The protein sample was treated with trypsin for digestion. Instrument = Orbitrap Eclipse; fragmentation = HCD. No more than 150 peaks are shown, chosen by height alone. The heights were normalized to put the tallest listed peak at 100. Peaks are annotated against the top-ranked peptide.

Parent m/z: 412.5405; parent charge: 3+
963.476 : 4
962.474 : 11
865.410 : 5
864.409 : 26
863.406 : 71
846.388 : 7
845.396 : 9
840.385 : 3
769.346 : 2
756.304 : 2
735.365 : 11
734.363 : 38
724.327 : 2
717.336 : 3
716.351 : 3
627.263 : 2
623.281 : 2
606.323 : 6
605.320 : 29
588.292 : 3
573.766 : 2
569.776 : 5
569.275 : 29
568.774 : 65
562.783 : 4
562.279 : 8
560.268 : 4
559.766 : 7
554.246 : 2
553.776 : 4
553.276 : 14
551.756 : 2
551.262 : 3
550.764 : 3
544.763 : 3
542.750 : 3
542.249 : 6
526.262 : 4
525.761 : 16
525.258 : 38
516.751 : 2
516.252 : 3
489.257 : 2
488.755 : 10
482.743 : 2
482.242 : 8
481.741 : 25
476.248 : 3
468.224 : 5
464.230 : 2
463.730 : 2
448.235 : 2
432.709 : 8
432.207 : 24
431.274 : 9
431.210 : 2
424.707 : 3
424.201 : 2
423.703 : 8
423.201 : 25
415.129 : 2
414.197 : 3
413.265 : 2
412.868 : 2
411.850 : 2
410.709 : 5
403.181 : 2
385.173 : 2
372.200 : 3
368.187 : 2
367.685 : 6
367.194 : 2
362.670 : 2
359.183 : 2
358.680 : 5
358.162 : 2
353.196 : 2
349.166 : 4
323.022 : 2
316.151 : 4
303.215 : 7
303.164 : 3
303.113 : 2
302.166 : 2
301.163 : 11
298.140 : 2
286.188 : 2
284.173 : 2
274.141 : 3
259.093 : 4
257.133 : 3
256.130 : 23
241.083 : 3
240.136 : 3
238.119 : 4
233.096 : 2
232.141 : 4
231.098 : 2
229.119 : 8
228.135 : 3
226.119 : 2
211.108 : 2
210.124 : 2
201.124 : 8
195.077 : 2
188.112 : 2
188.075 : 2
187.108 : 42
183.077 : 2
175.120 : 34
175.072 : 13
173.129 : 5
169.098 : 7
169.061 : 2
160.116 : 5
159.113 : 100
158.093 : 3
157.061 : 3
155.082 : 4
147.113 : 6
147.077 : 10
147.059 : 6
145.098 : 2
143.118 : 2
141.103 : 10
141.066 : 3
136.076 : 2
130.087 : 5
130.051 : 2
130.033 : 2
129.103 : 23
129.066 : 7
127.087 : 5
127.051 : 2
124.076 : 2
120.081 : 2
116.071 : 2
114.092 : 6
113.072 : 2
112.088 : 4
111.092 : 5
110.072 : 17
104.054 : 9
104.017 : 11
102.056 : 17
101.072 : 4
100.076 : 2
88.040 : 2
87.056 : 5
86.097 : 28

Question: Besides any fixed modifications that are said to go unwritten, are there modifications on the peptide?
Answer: Yes; propionamide on C7.

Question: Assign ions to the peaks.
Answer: y(1)+ +R 175.120, y(2)+ +K 303.215, y(3)+ +Q 431.274, y(4)+ +C[Propionamide] 605.320, y(4)++ 303.164, y(5)+ +E 734.363, y(5)++ 367.685, y(6)+ +E 863.406, y(6)++ 432.207, y(7)+ +V 962.474, y(7)++ 481.741, y(8)++ +S 525.258, y(9)++ +S 568.774, b(2)+ +VS 187.108, b(3)+ +S 274.141, y(1)-NH3+ 158.093, y(2)-NH3+ 286.188, y(3)-H2O+ 413.265, y(4)-NH3+ 588.292, y(5)-H2O+ 716.351, y(5)-NH3+ 717.336, y(5)-H2O++ 358.680, y(6)-H2O+ 845.396, y(6)-NH3+ 846.388, y(6)-H2O++ 423.201, y(8)-H2O++ 516.252, y(9)-H2O++ 559.766, b(2)-H2O+ 169.098, b(3)-H2O+ 256.130, a(2)+ 159.113, internal-SS-CO 147.077, internal-SS-H2O 157.061, internal-SS 175.072, internal-VE-CO 201.124, internal-VE-H2O 211.108, internal-VE 229.119, internal-EE-CO 231.098, internal-EE-H2O 241.083, internal-EE 259.093, internal-SVE-H2O 298.140, internal-C[Propionamide]Q 303.113, internal-SVE 316.151, internal-VEE 358.162, internal-SSVE 403.181, internal-C[Propionamide]QK 431.210, Imm-Q 101.072, Imm-E 102.056, Imm-R-NH3 112.088, a(2)+ iso1 160.116, b(2)+ iso1 188.112, b(3)-H2O+ iso1 257.133, y(5)-H2O++ iso1 359.183, y(5)++ iso1 368.187, y(6)-H2O++ iso1 423.703, y(6)-H2O++ iso2 424.201, y(6)++ iso1 432.709, y(7)++ iso1 482.242, y(7)++ iso2 482.743, y(8)-H2O++ iso1 516.751, y(8)++ iso1 525.761, y(8)++ iso2 526.262, y(9)-H2O++ iso1 560.268, y(9)++ iso1 569.275, y(9)++ iso2 569.776, y(4)+ iso1 606.323, y(5)+ iso1 735.365, y(6)+ iso1 864.409, y(6)+ iso2 865.410, y(7)+ iso1 963.476

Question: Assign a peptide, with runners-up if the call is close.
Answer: VSSVEEC[Propionamide]QKR, 90%

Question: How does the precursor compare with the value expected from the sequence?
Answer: Against the calculated m/z of 412.5398, the error is +1.7 ppm.

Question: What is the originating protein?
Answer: Plasma kallikrein (KLKB1, P03952), residues 131 to 140.

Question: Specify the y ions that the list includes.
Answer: y1, y2, y3, y4, y5, y6, y7, y8 and y9.

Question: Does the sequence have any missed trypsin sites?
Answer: Yes, 1; the enzyme did not cut after K9.